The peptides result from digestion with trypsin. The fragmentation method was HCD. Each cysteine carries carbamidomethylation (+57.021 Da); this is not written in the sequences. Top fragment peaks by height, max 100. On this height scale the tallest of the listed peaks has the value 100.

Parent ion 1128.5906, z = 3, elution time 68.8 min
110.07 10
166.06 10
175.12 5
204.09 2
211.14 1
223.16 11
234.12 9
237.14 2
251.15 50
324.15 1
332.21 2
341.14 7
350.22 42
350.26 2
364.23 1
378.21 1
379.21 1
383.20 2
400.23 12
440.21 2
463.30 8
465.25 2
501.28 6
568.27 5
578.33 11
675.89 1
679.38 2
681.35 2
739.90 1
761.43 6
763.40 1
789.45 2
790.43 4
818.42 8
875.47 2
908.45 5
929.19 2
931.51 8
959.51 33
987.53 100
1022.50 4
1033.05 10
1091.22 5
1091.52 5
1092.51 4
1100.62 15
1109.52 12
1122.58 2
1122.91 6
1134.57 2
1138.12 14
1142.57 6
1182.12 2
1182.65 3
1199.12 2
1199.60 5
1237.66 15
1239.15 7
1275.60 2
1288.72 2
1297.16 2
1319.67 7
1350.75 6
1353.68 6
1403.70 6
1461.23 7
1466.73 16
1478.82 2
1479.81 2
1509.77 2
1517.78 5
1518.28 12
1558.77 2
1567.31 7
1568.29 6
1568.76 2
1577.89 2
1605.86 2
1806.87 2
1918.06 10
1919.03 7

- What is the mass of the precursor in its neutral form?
  That works out to 3382.750 Da: (m/z − 1.00728) × 3.

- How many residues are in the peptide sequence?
  Residues: 31.

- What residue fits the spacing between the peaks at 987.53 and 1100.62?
  Observed difference: 113.09. Matching residue: leucine or isoleucine (L/I). Residue mass: 113.08.

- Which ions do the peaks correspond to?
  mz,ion
175.12,y1 +R
400.23,y4 +PGA
501.28,y5 +T
761.43,y7 +FL
987.53,y9 +PE
1100.62,y10 +I
1237.66,y11 +H
1350.75,y12 +L
675.89,y12²⁺
1478.82,y13 +Q
739.90,y13²⁺
1577.89,y14 +V
789.45,y14²⁺
875.47,y16²⁺ +GD
959.51,y18²⁺ +PA
1033.05,y19²⁺ +F
1138.12,y21²⁺ +PL
1403.70,y26²⁺
1461.23,y27²⁺ +D
1517.78,y28²⁺ +L
1567.31,y29²⁺ +V
251.15,b2 +IH
350.22,b3 +V
463.30,b4 +L
578.33,b5 +D
679.38,b6 +T
908.45,b8 +ND
1022.50,b9 +N
1109.52,b10 +S
1319.67,b12 +PL
1466.73,b13 +F
1806.87,b17
1142.57,b21²⁺
1199.12,b22²⁺ +I
383.20,y4-NH3
1558.77,y29-NH3²⁺
332.21,b3-H2O
1091.52,b10-H2O
1092.51,b10-NH3
223.16,a2
1122.58,precursor-H2O³⁺
1122.91,precursor-NH3³⁺
211.14,internal PL
237.14,internal HV
341.14,internal PAGD
364.23,internal LHI
440.21,internal PAGDV
465.25,internal HVLD
568.27,internal PAGDVQ
110.07,H immonium
1518.28,y28²⁺ isotope

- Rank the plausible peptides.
  IHVLDTNDNSPLFPAGDVQLHIPEFLTPGAR
Confidence: 99%